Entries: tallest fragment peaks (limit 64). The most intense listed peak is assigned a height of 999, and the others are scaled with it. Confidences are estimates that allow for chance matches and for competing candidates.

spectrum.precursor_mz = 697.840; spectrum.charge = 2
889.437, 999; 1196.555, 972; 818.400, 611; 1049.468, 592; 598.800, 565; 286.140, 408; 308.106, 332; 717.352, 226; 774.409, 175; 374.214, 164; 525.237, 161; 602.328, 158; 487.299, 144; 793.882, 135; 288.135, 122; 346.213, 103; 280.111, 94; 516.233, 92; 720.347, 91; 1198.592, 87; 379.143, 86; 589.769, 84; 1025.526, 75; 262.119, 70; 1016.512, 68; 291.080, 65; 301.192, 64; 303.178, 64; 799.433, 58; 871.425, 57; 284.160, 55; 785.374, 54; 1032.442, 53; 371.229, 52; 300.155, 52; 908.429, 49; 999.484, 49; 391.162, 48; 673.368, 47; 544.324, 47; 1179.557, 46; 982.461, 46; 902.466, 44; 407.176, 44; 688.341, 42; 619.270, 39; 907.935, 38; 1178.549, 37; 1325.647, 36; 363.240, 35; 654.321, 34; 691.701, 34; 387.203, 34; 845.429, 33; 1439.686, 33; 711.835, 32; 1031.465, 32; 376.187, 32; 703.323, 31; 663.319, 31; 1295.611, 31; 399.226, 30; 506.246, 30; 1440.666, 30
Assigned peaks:
  303.18 y2 +QR
  374.21 y3 +A
  487.30 y4 +I
  602.33 y5 +D
  717.35 y6 +D
  818.40 y7 +T
  889.44 y8 +A
  1049.47 y9 +C[+57.0215]
  525.24 y9++
  1295.61 y11 +VF
  346.21 b3 +VVF
  506.25 b4 +C[+57.0215]
  871.43 y8-H2O
  1031.47 y9-H2O
  1032.44 y9-NH3
  516.23 y9-H2O++
  589.77 y10-H2O++
  280.11 int FC[+57.0215]-CO
  300.16 int DIA
  308.11 int FC[+57.0215]
  379.14 int FC[+57.0215]A
  407.18 int VFC[+57.0215]
Interpretation: VVFC[+57.0215]ATDDIAQR
Confidence: 0.99
Chemical formula: C59H95N17O20S
Calculated mass: 1393.6660 Da
Intensity explained: 51%
Cleavages seen: 9 of 11
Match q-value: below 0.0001
Neutral mass: 1393.665 Da
Order not fixed by the main ion series: V2-F3, Q11-R12

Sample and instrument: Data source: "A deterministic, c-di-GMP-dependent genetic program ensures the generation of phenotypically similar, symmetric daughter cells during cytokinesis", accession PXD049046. Sample from Myxococcus xanthus. Conditions of this sample: material: cells; treatment: biotin 100 µM and cephalexin 35 µg/ml; time: 4 h; medium: 1% CTT liquid medium; extract: streptavidin enrichment of biotinylated proteins, on-bead tryptic digest. Peptides were generated by digestion with trypsin. Spectra were acquired by HCD fragmentation; the instrument was Orbitrap Exploris 480.